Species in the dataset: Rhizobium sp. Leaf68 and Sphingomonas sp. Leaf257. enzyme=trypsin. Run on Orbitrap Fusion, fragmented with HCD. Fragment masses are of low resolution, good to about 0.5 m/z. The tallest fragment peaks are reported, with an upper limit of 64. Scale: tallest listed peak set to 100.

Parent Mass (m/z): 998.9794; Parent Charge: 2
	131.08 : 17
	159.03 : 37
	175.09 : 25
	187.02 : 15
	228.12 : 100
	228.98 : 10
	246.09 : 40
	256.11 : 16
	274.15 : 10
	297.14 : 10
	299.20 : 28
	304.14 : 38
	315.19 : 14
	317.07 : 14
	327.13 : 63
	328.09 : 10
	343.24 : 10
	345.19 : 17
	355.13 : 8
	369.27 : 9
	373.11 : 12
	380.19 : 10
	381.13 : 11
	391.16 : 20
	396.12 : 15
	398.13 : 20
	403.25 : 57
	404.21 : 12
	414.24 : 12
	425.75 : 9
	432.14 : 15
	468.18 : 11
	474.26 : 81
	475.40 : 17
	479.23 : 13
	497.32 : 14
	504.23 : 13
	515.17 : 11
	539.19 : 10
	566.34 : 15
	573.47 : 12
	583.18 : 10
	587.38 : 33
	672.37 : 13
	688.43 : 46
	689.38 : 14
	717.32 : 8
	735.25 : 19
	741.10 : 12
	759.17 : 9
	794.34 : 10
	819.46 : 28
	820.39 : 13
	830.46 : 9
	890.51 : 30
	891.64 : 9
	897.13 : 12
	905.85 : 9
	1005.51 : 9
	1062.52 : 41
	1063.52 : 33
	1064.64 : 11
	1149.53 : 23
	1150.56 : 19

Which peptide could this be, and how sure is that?
1. SASVSTSDLSSDAMALAVER (0.99)

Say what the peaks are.
131.08 a2; 159.03 b2; 175.09 y1; 228.12 b3-H2O; 246.09 b3; 304.14 y2; 317.07 a4; 327.13 b4-H2O; 345.19 b4; 403.25 y3; 414.24 b5-H2O; 432.14 b5; 474.26 y4; 475.40 y4 isotope; 515.17 b6-H2O; 587.38 y5; 717.32 b8-H2O; 735.25 b8; 830.46 b9-H2O; 1062.52 y10; 1063.52 y10 isotope; 1149.53 y11; 1150.56 y11 isotope

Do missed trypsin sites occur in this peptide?
Missed sites: 0.

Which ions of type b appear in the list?
b2, b3, b4, b5 and b8.

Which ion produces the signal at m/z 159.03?
m/z 159.03 is identified as b2, representing the first 2 residues (SA), charge 1+.

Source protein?
Modulator protein (SB4_14975, A0A147IN19, Sphingomonas sanguinis), residues 66 to 85.